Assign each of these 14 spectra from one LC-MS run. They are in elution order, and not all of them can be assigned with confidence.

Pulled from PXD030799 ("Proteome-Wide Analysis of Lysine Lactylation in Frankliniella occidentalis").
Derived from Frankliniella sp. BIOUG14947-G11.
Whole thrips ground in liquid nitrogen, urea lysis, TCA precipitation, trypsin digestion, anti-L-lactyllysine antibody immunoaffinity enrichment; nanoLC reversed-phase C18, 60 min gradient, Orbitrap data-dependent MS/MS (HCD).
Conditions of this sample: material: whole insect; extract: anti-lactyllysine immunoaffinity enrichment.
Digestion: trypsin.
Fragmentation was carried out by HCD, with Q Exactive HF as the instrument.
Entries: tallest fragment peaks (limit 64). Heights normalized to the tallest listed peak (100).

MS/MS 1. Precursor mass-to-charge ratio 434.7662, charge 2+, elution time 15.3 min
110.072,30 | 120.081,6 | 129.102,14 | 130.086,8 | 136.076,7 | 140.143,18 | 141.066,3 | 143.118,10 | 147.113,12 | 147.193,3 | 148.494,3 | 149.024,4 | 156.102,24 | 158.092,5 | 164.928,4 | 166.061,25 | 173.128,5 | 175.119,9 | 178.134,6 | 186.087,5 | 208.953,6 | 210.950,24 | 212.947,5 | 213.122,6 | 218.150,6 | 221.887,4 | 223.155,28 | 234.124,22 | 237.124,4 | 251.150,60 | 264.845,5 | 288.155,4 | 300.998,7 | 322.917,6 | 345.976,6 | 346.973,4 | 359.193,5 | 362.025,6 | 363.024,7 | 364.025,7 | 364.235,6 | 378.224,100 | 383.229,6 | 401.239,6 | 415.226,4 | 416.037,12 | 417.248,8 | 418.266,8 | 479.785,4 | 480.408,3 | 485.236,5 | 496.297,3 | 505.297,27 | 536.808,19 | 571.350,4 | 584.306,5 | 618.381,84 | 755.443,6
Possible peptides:
* LHLSK[Lactyl]AK, probability 0.90
Elemental formula: C39H69N11O11
Intensity explained: 55%
Cleavages seen: 6 of 6
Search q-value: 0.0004
Neutral mass: 867.518 Da
Ions assigned: immonium H (110.072) | y(1)-H2O (129.102) | y(1)-NH3 (130.086) | y(1) (147.113) | y(2) (218.150) | a(2) (223.155) | b(2) (251.150) | int SK[Lactyl] (288.155) | int SK[Lactyl]A (359.193) | b(3) (364.235) | y(6)^2 (378.224) | y(3)-NH3 (401.239) | y(3) (418.266) | y(4) (505.297) | y(5) (618.381) | y(6) (755.443)

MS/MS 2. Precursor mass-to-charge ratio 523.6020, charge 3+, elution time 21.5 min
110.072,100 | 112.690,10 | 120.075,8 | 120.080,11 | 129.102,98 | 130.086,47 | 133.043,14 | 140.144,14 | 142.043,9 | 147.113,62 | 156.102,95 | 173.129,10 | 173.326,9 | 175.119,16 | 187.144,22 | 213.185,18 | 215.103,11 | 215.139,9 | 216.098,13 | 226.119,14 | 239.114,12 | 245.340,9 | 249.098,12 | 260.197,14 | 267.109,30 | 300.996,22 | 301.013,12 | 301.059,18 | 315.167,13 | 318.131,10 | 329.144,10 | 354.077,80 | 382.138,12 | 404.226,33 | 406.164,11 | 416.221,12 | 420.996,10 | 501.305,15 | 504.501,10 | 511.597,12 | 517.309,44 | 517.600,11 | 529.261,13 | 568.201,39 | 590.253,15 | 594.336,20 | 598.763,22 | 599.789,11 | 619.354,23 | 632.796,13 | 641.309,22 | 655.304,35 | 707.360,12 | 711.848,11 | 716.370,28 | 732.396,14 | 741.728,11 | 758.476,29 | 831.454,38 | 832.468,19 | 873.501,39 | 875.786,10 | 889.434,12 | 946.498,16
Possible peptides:
* HEDADKDGK[Lactyl]QLLK, probability 0.85
Elemental formula: C66H109N19O25
Intensity explained: 49%
Cleavages seen: 9 of 12
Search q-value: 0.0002
Protein match: Translation elongation factor 2 (LOC113213389, A0A6J1T4J1)
Neutral mass: 1567.784 Da
Ions assigned: immonium H (110.072) | y(1)-H2O (129.102) | y(1)-NH3 (130.086) | y(1) (147.113) | y(3)^2 (187.144) | a(2) (239.114) | b(2)-H2O (249.098) | y(2) (260.197) | b(2) (267.109) | int ADK (315.167) | b(3) (382.138) | b(7)^2 (406.164) | y(8)^2 (501.305) | parent-H2O^3 (517.600) | b(5) (568.201) | b(10)-NH3^2 (590.253) | y(10)^2 (594.336) | b(10)^2 (598.763) | b(11)^2 (655.304) | y(12)-H2O^2 (707.360) | b(12)^2 (711.848) | y(12)^2 (716.370) | y(6) (758.476) | y(7) (873.501)

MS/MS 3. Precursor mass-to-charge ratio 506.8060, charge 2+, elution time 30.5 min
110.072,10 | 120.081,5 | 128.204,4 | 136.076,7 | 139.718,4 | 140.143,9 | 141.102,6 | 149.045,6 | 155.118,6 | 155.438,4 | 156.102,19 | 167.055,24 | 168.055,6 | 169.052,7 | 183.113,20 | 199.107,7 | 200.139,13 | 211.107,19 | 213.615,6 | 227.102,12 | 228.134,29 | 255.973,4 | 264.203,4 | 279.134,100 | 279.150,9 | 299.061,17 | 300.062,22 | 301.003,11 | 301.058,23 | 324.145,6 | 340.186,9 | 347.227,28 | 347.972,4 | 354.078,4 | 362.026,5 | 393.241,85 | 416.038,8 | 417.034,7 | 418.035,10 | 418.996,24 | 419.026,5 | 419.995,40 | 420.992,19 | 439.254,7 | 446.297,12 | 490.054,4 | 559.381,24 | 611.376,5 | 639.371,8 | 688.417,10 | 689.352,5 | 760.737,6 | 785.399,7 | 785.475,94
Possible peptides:
* INPELVKK[Lactyl], probability 0.50
* INPELVK[Lactyl]K, probability 0.40
The site of the modification is ambiguous.
Neutral mass: 1011.597 Da
Ions assigned, assuming the first: a(2) (200.139) | b(2)-NH3 (211.107) | b(2) (228.134) | int PEL (340.186) | y(2) (347.227) | y(6)^2 (393.241) | int PELV (439.254) | y(3) (446.297) | y(4) (559.381) | y(5) (688.417) | y(6) (785.475)

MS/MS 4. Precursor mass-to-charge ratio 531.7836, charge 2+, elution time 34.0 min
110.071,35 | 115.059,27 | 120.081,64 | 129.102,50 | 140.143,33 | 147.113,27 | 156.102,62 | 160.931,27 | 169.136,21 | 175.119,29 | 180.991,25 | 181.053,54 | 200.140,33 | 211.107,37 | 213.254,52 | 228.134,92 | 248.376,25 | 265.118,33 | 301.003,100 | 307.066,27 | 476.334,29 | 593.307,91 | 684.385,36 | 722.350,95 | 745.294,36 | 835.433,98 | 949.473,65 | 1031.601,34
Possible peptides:
* INIEMK[Lactyl]SR, probability 0.75
Neutral mass: 1061.553 Da
Ions assigned: y(1) (175.119) | a(2) (200.140) | b(2)-NH3 (211.107) | b(2) (228.134) | y(4) (593.307) | y(5) (722.350) | y(6) (835.433) | y(7) (949.473)

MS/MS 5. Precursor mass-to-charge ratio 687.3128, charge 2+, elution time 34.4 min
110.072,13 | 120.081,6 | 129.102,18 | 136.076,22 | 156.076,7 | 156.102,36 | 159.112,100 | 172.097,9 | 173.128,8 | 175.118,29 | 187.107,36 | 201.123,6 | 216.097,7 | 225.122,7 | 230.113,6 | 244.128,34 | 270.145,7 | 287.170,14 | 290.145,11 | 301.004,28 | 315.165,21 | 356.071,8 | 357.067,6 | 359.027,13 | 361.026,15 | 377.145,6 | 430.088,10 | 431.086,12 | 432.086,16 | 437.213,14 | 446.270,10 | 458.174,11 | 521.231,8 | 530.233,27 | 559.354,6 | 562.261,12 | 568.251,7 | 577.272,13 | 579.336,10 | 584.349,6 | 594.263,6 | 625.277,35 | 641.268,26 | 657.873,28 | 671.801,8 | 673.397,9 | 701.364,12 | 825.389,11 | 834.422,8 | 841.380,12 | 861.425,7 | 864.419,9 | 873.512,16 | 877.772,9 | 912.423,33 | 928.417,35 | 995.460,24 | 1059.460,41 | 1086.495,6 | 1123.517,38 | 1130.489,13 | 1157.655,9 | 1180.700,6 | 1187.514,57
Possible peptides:
* SVGAM[Oxidation]SK[Lactyl]GMFDR, probability 0.80
* SVGAMSK[Lactyl]GM[Oxidation]FDR, probability 0.05
The site of the modification is ambiguous.
Neutral mass: 1372.611 Da
Ions assigned, assuming the first: immonium F (120.081) | a(2) (159.112) | y(1) (175.118) | b(2) (187.107) | b(3) (244.128) | a(4) (287.170) | y(2) (290.145) | b(4) (315.165) | y(3) (437.213) | y(8)-H2O^2 (521.231) | y(8)^2 (530.233) | y(10)-CH4SO^2 (562.261) | y(4) (568.251) | y(10)^2 (594.263) | y(5) (625.277) | y(6) (825.389) | y(7) (912.423) | y(8)-CH4SO (995.460) | y(8) (1059.460) | y(10)-CH4SO (1123.517) | y(9) (1130.489) | y(10) (1187.514)

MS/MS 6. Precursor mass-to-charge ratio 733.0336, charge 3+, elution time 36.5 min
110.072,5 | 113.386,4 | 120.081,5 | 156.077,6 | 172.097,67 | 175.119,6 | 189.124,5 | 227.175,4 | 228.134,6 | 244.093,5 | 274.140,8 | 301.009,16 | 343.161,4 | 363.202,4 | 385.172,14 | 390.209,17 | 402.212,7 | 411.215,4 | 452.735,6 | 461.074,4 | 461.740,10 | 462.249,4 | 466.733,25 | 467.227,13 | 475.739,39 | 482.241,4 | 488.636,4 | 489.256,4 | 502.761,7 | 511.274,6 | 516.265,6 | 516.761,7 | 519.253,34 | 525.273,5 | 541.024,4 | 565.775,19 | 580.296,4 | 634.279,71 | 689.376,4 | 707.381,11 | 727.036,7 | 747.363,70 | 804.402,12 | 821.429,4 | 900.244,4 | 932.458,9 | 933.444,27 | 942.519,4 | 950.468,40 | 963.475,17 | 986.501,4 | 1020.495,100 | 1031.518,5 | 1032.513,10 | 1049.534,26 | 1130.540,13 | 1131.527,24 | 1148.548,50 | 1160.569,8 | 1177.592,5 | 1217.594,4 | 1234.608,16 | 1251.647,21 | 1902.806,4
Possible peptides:
* QLQHSLNEVQGK[hydroxyisobutyryl]LDETNR picked at isotope +2, probability 0.50
* QLQHSLNEVQ[Deamidated]GK[hydroxyisobutyryl]LDETNR picked at isotope +1, probability 0.40
Either deamidation, or the instrument picked a heavier isotope.
Neutral mass: 2196.079 Da (M+2 peak)
Ions assigned, assuming the first: immonium H (110.072) | y(1) (175.119) | int LN (228.134) | int NE (244.093) | int NEV (343.161) | y(3) (390.209) | b(7)-H2O^2 (402.212) | b(7)^2 (411.215) | b(8)-H2O^2 (466.733) | b(8)-NH3^2 (467.227) | b(8)^2 (475.739) | b(4)-H2O (489.256) | b(9)-H2O^2 (516.265) | b(9)-NH3^2 (516.761) | y(4) (519.253) | b(9)^2 (525.273) | b(10)-H2O^2 (580.296) | y(5) (634.279) | b(6)-H2O (689.376) | b(6) (707.381) | y(6) (747.363) | b(7)-NH3 (804.402) | b(7) (821.429) | b(8)-H2O (932.458) | b(8)-NH3 (933.444) | b(8) (950.468) | b(9)-H2O (1031.518) | b(9)-NH3 (1032.513) | b(9) (1049.534) | b(10)-NH3 (1160.569) | b(10) (1177.592) | b(11)-NH3 (1217.594) | b(11) (1234.608)

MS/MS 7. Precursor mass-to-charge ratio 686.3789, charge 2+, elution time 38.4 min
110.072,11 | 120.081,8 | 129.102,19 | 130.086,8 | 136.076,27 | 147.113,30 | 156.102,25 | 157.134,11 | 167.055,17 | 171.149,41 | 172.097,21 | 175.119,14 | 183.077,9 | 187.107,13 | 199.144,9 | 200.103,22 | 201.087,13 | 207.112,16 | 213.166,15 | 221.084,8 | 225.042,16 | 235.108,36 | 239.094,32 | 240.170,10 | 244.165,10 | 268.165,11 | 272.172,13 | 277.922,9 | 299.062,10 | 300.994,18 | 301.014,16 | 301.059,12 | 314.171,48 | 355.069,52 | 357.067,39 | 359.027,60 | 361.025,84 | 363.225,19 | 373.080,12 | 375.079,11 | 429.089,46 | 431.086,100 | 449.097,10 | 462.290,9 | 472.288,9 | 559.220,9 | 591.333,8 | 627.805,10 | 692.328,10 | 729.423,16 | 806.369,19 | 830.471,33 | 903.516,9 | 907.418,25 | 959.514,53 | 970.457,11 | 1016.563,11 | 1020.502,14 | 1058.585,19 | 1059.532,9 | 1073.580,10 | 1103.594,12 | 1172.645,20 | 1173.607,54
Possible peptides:
* VVDVETGK[Lactyl]SLPR, probability 0.90
Elemental formula: C59H102N16O21
Intensity explained: 22%
Cleavages seen: 8 of 11
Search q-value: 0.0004
Protein match: Luciferin 4-monooxygenase (LOC113208062, A0A6J1SHL7)
Neutral mass: 1370.743 Da
Ions assigned: a(2) (171.149) | y(1) (175.119) | b(2) (199.144) | y(2) (272.172) | b(3) (314.171) | y(4) (472.288) | y(6) (729.423) | y(7) (830.471) | y(8) (959.514) | y(9) (1058.585) | y(10) (1173.607)

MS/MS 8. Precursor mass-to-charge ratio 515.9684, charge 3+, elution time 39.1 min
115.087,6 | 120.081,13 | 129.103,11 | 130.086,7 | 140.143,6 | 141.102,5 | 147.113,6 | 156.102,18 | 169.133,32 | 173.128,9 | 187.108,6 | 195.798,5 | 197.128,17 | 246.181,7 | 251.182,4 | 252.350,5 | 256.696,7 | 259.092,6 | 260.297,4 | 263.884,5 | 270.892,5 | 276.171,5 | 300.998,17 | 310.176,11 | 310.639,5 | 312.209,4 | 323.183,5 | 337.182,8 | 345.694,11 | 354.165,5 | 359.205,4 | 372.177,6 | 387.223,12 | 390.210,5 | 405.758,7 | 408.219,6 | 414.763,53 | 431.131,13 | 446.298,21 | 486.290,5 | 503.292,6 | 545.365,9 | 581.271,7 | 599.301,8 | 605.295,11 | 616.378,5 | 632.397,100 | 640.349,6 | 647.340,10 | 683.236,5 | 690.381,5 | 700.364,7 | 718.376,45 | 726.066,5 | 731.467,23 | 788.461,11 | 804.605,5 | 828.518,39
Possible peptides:
* FKEELAPVSVK[Lactyl]VK, probability 0.90
Elemental formula: C72H120N16O21
Intensity explained: 67%
Cleavages seen: 9 of 12
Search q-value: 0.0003
Protein match: 3-ketoacyl-CoA thiolase, mitochondrial (LOC113207220, A0A6J1SEL8)
Neutral mass: 1544.883 Da
Ions assigned: immonium F (120.081) | y(1)-H2O (129.103) | y(1)-NH3 (130.086) | y(1) (147.113) | int PV-CO (169.133) | int VS (187.108) | int PV (197.128) | y(2) (246.181) | int EE (259.092) | b(2) (276.171) | int EEL-H2O (354.165) | int EEL (372.177) | int SVK[Lactyl] (387.223) | y(7)-H2O^2 (405.758) | b(7)^2 (408.219) | y(7)^2 (414.763) | y(3) (446.298) | int VSVK[Lactyl] (486.290) | y(4) (545.365) | y(5) (632.397) | b(5) (647.340) | a(6) (690.381) | b(6)-H2O (700.364) | b(6) (718.376) | y(6) (731.467) | y(7) (828.518)

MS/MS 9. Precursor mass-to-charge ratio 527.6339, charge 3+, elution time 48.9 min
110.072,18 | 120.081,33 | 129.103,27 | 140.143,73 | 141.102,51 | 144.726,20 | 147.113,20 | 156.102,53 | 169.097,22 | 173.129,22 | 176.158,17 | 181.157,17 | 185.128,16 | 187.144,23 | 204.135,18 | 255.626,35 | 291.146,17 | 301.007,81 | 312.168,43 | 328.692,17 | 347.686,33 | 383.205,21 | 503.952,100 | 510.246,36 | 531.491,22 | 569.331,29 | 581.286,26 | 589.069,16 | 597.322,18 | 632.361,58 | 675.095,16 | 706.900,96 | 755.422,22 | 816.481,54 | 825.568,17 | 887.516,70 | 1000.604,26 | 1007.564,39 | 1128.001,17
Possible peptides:
* APGFAHLAAIDK[Lactyl]LGK, probability 0.85
Elemental formula: C73H117N19O20
Intensity explained: 59%
Cleavages seen: 9 of 14
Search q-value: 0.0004
Protein match: Complex I-49kD (LOC113209351, A0A6J1SMR3)
Neutral mass: 1579.880 Da
Ions assigned: immonium H (110.072) | immonium F (120.081) | y(1)-H2O (129.103) | a(2) (141.102) | y(1) (147.113) | b(2) (169.097) | int LA (185.128) | y(2) (204.135) | b(6)^2 (291.146) | b(7)^2 (347.686) | b(8)^2 (383.205) | y(14)^3 (503.952) | int PGFAH (510.246) | y(10)^2 (569.331) | b(6) (581.286) | y(5) (632.361) | y(13)^2 (706.900) | y(14)^2 (755.422) | y(7) (816.481) | y(8) (887.516) | y(9) (1000.604)

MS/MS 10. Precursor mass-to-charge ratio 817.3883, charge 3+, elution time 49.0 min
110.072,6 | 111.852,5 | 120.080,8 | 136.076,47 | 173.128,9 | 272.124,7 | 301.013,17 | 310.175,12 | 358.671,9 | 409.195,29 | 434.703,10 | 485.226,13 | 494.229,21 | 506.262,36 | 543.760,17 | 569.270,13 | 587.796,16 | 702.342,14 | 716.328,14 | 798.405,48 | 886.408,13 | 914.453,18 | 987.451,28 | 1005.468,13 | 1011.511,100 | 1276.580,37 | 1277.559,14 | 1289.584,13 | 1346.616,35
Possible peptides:
* HSK[hydroxyisobutyryl]Q[Deamidated]FTSTVGDYPSFEQIYK picked at isotope +1, probability 0.35
* HSK[hydroxyisobutyryl]QFTSTVGDYPSFEQIYK picked at isotope +2, probability 0.05
Either deamidation, or the instrument picked a heavier isotope.
Neutral mass: 2449.143 Da (M+1 peak)
Ions assigned, assuming the first: immonium H (110.072) | immonium F (120.080) | immonium Y (136.076) | int VGD (272.124) | y(2) (310.175) | b(8)-NH3^2 (494.229) | y(8)^2 (506.262) | b(9)-NH3^2 (543.760) | y(9)^2 (587.796) | int PSFEQI (702.342) | b(7)-NH3 (886.408) | y(7) (914.453) | b(8)-NH3 (987.451) | y(8) (1011.511) | y(10) (1289.584) | y(11) (1346.616)

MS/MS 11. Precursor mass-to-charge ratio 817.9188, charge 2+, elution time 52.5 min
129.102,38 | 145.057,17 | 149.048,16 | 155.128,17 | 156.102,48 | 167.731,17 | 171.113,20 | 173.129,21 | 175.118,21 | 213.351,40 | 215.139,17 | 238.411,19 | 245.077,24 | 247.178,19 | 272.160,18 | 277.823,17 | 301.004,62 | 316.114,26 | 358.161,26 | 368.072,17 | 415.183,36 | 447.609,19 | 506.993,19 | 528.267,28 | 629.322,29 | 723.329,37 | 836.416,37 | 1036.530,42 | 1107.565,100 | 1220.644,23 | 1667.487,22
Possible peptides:
* VADEIAK[Lactyl]LDFQEGK, probability 0.40
Neutral mass: 1633.823 Da
Ions assigned: y(1)-H2O (129.102) | b(2) (171.113) | int ADE (316.114) | int DEI (358.161) | b(4) (415.183) | b(5) (528.267) | y(6) (723.329) | y(7) (836.416) | y(8) (1036.530) | y(9) (1107.565) | y(10) (1220.644)

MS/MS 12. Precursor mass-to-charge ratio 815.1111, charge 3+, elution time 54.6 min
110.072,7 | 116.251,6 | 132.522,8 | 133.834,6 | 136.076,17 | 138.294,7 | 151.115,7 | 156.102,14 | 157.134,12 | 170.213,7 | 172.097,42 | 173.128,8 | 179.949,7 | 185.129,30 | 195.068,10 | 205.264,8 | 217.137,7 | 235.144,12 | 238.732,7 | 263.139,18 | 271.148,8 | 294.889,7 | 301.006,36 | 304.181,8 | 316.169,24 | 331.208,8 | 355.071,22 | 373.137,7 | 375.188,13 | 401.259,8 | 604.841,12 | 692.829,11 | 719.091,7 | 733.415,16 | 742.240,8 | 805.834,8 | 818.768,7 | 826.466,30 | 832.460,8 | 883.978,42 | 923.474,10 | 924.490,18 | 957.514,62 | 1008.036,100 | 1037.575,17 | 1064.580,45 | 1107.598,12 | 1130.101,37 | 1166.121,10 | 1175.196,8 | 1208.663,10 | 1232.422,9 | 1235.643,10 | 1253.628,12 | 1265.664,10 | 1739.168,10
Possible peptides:
* IAMLTFDK[Carboxymethyl]TRPPVAAGATGLAQR, probability 0.40
Neutral mass: 2442.311 Da
Ions assigned: a(2) (157.134) | b(2) (185.129) | b(3) (316.169) | y(13)^2 (604.841) | y(15)^2 (733.415) | y(16)^2 (826.466) | y(17)^2 (883.978) | y(18)^2 (957.514) | y(19)^2 (1008.036) | y(20)^2 (1064.580) | y(21)^2 (1130.101) | b(10) (1235.643)

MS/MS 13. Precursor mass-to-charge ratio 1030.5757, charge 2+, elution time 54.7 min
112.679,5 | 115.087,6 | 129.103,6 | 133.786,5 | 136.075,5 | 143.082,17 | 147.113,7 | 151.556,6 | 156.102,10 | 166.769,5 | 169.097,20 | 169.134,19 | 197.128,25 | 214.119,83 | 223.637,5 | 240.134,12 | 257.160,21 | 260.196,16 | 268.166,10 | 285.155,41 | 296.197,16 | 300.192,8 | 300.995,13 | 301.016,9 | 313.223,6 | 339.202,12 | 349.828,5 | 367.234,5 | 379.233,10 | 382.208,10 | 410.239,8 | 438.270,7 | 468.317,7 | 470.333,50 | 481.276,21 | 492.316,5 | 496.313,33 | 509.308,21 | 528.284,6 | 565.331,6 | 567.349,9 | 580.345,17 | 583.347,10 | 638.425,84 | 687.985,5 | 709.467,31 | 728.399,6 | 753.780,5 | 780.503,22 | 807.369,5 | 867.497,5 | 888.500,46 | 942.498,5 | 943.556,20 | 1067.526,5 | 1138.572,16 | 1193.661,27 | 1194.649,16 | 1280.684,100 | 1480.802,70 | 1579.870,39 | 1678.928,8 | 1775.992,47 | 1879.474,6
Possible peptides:
* AAAAPVVK[Lactyl]SYSYAAPAPIIK, probability 0.90
Elemental formula: C97H154N22O27
Intensity explained: 80%
Cleavages seen: 14 of 19
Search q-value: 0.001
Neutral mass: 2059.137 Da
Specificity: one end was not made by the enzyme
Ions assigned: a(2) (115.087) | y(1)-H2O (129.103) | immonium Y (136.075) | b(2) (143.082) | y(1) (147.113) | int AP (169.097) | int PV-CO (169.134) | int PV (197.128) | b(3) (214.119) | int AAP (240.134) | a(4) (257.160) | y(2) (260.196) | int APV (268.166) | b(4) (285.155) | int PVV (296.197) | int VK[Lactyl] (300.192) | int AAPV (339.202) | int APVV (367.234) | int PAPI (379.233) | b(5) (382.208) | y(4) (470.333) | b(6) (481.276) | int PAPII (492.316) | int PVVK[Lactyl] (496.313) | b(7) (580.345) | int PVVK[Lactyl]S (583.347) | y(6) (638.425) | y(8) (780.503) | b(9) (867.497) | y(16)^2 (888.500) | y(9) (943.556) | y(11) (1193.661) | y(12) (1280.684) | y(13) (1480.802) | y(14) (1579.870) | y(15) (1678.928) | y(16) (1775.992)

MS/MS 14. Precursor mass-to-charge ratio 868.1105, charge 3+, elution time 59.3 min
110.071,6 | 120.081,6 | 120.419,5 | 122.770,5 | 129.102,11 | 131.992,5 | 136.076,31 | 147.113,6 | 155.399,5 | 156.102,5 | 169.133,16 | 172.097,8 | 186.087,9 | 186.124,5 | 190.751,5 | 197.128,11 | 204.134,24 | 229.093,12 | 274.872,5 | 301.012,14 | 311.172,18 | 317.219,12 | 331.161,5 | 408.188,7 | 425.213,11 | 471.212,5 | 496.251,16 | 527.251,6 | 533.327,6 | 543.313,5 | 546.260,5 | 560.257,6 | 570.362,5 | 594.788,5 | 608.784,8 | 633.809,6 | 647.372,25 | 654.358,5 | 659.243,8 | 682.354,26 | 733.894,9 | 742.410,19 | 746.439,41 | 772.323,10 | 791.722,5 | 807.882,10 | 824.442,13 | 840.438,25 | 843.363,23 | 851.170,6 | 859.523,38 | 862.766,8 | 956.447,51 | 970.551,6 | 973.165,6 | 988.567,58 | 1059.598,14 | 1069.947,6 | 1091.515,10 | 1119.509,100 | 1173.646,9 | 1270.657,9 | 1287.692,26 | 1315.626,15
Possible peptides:
* YDAGDHLALYPVNNAELVN[Deamidated]K[hydroxyisobutyryl]LGK picked at isotope +1, probability 0.75
* YDAGDHLALYPVNN[Deamidated]AELVNK[hydroxyisobutyryl]LGK picked at isotope +1, probability 0.10
* YDAGDHLALYPVN[Deamidated]NAELVNK[hydroxyisobutyryl]LGK picked at isotope +1, probability 0.05
Protein match: NADPH--cytochrome P450 reductase (LOC113201764, A0A6J1RQR8)
Neutral mass: 2601.310 Da (M+1 peak)
Ions assigned, assuming the first: immonium H (110.071) | y(1)-H2O (129.102) | immonium Y (136.076) | y(1) (147.113) | y(2)-H2O (186.124) | y(2) (204.134) | int PVN (311.172) | y(3) (317.219) | int PVNN (425.213) | int PVNNA (496.251) | b(10)^2 (560.257) | b(11)^2 (608.784) | b(6) (659.243) | b(7) (772.323) | b(15)^2 (807.882) | b(8) (843.363) | b(9) (956.447) | y(8)-NH3 (970.551) | a(10) (1091.515) | b(10) (1119.509) | b(12) (1315.626)